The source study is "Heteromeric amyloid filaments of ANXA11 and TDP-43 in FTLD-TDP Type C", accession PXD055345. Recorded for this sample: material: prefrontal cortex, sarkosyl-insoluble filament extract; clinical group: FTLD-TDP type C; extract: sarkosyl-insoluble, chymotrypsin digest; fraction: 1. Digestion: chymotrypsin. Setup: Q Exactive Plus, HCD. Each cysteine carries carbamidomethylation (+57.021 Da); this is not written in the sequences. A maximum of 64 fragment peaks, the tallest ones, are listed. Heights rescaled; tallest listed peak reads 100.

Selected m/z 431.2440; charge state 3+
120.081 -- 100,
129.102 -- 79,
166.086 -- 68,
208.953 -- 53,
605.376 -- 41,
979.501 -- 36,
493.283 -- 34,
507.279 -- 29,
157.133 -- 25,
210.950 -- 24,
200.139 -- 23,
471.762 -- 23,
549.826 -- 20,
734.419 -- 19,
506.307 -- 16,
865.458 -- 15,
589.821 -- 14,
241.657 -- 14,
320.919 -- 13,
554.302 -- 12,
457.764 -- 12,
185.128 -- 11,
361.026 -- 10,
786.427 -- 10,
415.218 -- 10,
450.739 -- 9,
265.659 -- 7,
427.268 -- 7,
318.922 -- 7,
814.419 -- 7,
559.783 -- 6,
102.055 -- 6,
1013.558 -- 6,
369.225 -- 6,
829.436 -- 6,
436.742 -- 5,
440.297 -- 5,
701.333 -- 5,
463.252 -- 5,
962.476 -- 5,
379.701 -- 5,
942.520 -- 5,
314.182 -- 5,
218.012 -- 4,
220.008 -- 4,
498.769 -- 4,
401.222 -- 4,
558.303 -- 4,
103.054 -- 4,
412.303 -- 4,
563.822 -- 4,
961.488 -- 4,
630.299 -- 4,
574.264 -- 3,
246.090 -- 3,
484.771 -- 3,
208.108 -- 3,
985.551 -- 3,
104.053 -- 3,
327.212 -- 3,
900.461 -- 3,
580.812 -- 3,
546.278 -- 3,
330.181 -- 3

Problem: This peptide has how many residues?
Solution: The peptide is 11 residues long.

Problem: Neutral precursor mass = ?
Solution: 1290.710 Da, found by subtracting 1.00728 from the m/z and multiplying the difference by 3.

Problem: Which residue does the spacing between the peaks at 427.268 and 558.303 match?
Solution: Spacing 131.035 -> methionine (M), residue mass 131.040.

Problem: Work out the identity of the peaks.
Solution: 166.086 = y1 +F; 506.307 = y4 +RAI; 605.376 = y5 +V; 734.419 = y6 +E; 865.458 = y7 +M; 979.501 = y8 +N; 554.302 = y9^2 +K; 589.821 = y10^2 +A; 185.128 = b2 +LA; 427.268 = b4 +KN; 558.303 = b5 +M; 942.520 = b8 +EVR; 471.762 = b8^2; 1013.558 = b9 +A; 507.279 = b9^2; 563.822 = b10^2 +I; 961.488 = y8-H2O; 962.476 = y8-NH3; 580.812 = y10-H2O^2; 463.252 = b8-NH3^2; 498.769 = b9-NH3^2; 157.133 = a2; 200.139 = internal AK; 246.090 = internal NM; 314.182 = internal AKN; 327.212 = internal VRA; 440.297 = internal VRAI; 102.055 = imm E; 104.053 = imm M; 120.081 = imm F

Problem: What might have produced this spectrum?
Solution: LAKNMEVRAIF
Estimated probability: 99%